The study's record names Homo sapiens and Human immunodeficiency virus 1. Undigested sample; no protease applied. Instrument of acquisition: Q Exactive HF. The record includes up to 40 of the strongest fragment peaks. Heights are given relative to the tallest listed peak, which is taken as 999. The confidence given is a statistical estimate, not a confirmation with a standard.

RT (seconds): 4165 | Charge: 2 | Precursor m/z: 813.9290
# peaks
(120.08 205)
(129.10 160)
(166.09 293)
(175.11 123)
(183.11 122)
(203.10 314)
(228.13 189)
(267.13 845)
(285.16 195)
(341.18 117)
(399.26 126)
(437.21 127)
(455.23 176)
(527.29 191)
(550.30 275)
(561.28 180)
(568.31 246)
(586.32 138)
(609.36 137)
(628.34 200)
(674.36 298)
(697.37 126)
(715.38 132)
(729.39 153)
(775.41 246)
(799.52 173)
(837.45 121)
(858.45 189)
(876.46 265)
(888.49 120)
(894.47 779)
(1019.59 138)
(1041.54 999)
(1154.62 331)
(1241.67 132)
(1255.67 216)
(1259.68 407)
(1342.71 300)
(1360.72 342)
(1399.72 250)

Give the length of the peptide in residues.
The peptide has 16 residues.

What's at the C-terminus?
It is phenylalanine (F).

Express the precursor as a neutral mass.
1625.843 Da, found by subtracting 1.00728 from the m/z and multiplying the difference by 2.

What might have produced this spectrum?
GAVGSTLFGNNKLTTF, very high, 99%

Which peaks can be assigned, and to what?
1041.54: y9
267.13: y2
894.47: y8
1259.68: b13
1360.72: b14
1154.62: y10
203.10: int TT
1342.71: y12
166.09: y1
876.46: y8-H2O
1399.72: y13
568.31: b7-H2O
1255.67: y11
120.08: imm. F
628.34: y11(2+)
285.16: b4
228.13: b3
455.23: b6-H2O
586.32: b7
609.36: y5
715.38: b8-H2O
1241.67: b13-H2O
175.11: int TT-CO
837.45: y7

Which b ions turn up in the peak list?
b3, b4, b7, b13 and b14.